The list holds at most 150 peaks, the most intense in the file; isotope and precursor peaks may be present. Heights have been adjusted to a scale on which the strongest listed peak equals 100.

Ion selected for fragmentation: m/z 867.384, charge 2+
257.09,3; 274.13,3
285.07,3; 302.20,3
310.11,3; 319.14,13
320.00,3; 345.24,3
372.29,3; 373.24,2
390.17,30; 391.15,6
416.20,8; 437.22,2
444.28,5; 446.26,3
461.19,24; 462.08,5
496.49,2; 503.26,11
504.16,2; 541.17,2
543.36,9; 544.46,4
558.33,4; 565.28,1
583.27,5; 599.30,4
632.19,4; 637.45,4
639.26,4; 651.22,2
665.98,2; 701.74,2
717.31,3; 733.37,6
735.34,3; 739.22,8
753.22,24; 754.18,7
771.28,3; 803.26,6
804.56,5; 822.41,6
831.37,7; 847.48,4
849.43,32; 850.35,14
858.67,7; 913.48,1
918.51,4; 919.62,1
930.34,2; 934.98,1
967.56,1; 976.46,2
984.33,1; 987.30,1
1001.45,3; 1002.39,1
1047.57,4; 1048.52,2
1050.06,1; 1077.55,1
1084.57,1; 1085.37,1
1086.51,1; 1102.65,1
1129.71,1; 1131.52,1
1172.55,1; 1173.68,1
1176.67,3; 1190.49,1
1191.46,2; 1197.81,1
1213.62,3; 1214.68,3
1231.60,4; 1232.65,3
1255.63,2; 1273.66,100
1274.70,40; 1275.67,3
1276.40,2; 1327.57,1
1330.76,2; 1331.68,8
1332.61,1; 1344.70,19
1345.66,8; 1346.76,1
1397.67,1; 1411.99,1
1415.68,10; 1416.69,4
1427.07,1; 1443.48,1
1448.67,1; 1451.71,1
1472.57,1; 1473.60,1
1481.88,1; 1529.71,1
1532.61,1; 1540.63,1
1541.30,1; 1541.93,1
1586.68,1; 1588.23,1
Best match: [+57.0215]-FNAAPEENATEGPSDK
Confidence in the match: favoured, 65%
Ions assigned: {"446.26": "y4", "503.26": "y5", "632.19": "y6", "733.37": "y7", "918.51": "y9", "1047.57": "y10", "1176.67": "y11", "1273.66": "y12", "637.45": "y12++", "1344.70": "y13", "1415.68": "y14", "319.14": "b2", "390.17": "b3", "461.19": "b4", "558.33": "b5", "1001.45": "b9", "1231.60": "b11", "1255.63": "y12-H2O", "302.20": "b2-NH3", "372.29": "b3-H2O", "444.28": "b4-NH3", "1213.62": "b11-H2O", "391.15": "b3 13C", "462.08": "b4 13C", "504.16": "y5 13C", "919.62": "y9 13C", "1002.39": "b9 13C", "1048.52": "y10 13C", "1232.65": "b11 13C", "1274.70": "y12 13C", "1345.66": "y13 13C", "1416.69": "y14 13C"}

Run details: The analysed material came from Saccharomyces cerevisiae. Sample details: material: Snf2-GFP affinity purification; extract: GFP nanobody pull-down, in-gel trypsin digest. Digestion protease: trypsin. Measured on Orbitrap Fusion. Fragment tolerance: 0.5 m/z.